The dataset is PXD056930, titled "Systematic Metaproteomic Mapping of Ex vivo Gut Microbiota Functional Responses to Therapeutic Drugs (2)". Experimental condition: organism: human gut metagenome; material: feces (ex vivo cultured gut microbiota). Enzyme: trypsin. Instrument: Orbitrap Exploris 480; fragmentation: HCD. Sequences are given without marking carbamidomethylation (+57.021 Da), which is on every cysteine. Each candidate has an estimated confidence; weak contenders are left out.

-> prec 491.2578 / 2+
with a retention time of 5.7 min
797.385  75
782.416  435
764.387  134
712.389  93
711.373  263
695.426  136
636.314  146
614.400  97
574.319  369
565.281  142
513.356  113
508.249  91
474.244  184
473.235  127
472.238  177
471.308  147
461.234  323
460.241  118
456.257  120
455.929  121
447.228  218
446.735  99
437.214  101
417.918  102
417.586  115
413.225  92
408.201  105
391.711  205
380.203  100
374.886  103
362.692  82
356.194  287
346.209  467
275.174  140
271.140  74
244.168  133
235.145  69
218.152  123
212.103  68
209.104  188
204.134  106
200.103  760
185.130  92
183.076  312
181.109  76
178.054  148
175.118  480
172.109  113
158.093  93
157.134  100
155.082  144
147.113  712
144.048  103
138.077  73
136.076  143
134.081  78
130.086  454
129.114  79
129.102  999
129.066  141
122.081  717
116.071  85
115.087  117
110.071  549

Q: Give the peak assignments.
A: 147.11 y1 +K | 218.15 y2 +A | 275.17 y3 +G | 346.21 y4 +A | 461.23 y5 +D | 574.32 y6 +I | 711.37 y7 +H | 356.19 y7²⁺ | 782.42 y8 +A | 391.71 y8²⁺ | 200.10 b2 +AQ | 271.14 b3 +A | 408.20 b4 +H | 636.31 b6 +ID | 129.10 y1-H2O | 130.09 y1-NH3 | 446.74 y9-H2O²⁺ | 447.23 y9-NH3²⁺ | 183.08 b2-NH3 | 172.11 a2 | 380.20 a4 | 129.07 int(AG) | 181.11 int(AH-CO) | 209.10 int(AH) | 437.21 int(AHID) | 110.07 imm H

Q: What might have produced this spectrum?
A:
* AQAHIDAGAK | 0.99